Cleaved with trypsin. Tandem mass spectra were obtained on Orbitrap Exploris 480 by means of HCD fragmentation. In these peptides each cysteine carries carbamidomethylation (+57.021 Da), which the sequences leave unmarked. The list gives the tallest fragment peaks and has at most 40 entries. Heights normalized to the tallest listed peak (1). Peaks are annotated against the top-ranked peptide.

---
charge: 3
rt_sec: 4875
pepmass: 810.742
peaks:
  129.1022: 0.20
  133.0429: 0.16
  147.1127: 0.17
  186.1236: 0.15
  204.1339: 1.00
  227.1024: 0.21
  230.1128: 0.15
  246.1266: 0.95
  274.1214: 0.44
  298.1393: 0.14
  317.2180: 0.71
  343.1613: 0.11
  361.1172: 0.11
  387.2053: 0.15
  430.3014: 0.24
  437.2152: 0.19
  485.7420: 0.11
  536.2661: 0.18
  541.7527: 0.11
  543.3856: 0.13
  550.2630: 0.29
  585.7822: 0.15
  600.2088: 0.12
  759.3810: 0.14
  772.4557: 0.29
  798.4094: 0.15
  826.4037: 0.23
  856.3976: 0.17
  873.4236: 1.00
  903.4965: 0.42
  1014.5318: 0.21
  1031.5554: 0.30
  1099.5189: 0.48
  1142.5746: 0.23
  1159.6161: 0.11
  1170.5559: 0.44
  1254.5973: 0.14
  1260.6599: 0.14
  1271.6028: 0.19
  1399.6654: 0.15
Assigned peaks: 147.1127: y(1) | 204.1339: y(2) | 317.2180: y(3) | 430.3014: y(4) | 543.3856: y(5) | 772.4557: y(7) | 903.4965: y(8) | 1031.5554: y(9) | 1159.6161: y(10) | 1260.6599: y(11) | 274.1214: b(2) | 387.2053: b(3) | 759.3810: b(6) | 873.4236: b(7) | 437.2152: b(7)²⁺ | 485.7420: b(8)²⁺ | 1099.5189: b(9) | 550.2630: b(9)²⁺ | 1170.5559: b(10) | 585.7822: b(10)²⁺ | 1271.6028: b(11) | 1399.6654: b(12) | 129.1022: y(1)-H2O | 186.1236: y(2)-H2O | 1014.5318: y(9)-NH3 | 856.3976: b(7)-NH3 | 541.7527: b(9)-NH3²⁺ | 133.0429: a(1) | 246.1266: a(2) | 227.1024: PE internal | 230.1128: TQ internal | 298.1393: PEA internal | 343.1613: NDL internal | 361.1172: MND internal
Interpretation: CLLTRDNPEATQQMNDLIIGK (99%)
Formula: C101H172N30O35S2 | Backbone bonds with an ion: 16 of 20 | Specificity: one end was not made by the enzyme | Order not fixed by the main ion series: C1-L2, T4-D6, N15-D16